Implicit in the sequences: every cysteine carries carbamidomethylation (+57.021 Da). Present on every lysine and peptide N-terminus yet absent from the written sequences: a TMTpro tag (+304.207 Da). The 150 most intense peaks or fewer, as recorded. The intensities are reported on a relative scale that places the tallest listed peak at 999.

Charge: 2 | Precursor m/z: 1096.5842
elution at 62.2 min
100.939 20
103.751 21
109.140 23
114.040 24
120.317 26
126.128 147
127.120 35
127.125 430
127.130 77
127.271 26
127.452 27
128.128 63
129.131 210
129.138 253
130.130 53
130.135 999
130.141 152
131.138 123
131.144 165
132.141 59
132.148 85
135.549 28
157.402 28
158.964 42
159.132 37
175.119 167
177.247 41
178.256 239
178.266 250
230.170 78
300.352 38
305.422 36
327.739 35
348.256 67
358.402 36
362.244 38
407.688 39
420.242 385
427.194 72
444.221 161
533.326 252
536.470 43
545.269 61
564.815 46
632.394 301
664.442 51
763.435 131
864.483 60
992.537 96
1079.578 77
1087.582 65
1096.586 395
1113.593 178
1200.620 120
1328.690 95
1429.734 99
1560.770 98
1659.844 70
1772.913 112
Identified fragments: 175.119 [y1]; 444.221 [y4]; 545.269 [y5]; 1113.593 [y11]; 1200.620 [y12]; 1328.690 [y13]; 1429.734 [y14]; 1560.770 [y15]; 1659.844 [y16]; 1772.913 [y17]; 420.242 [b1]; 533.326 [b2]; 632.394 [b3]; 763.435 [b4]; 864.483 [b5]; 992.537 [b6]; 1079.578 [b7]; 427.194 [y4-NH3]; 1087.582 [precursor-H2O++]; 1096.586 [precursor++]; 126.128 [reporter ion]; 127.120 [reporter ion]; 127.125 [reporter ion]; 127.130 [reporter ion]; 128.128 [reporter ion]; 129.131 [reporter ion]; 129.138 [reporter ion]; 130.130 [reporter ion]; 130.135 [reporter ion]; 130.141 [reporter ion]; 131.138 [reporter ion]; 131.144 [reporter ion]; 132.141 [reporter ion]; 132.148 [reporter ion]
Ranking:
  DIVMTQSPATLSVTPGDR, 0.99
Modifications: only the fixed ones
Formula: C87[13C]7H159N23[15N]2O32S
Error: +2.7 ppm
Explained intensity: 81%
Backbone bonds with an ion: 10 of 17
Residues whose order the peaks leave open: P8-V13, P15-D17

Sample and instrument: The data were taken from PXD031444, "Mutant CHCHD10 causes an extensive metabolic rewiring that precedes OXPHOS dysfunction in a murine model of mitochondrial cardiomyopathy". The specimen is from Mus musculus. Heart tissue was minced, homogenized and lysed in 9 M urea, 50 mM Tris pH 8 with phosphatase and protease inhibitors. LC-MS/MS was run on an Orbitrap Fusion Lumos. Sample conditions: material: heart. Enzymatic digestion was performed using trypsin. Acquisition: HCD on Orbitrap Fusion Lumos.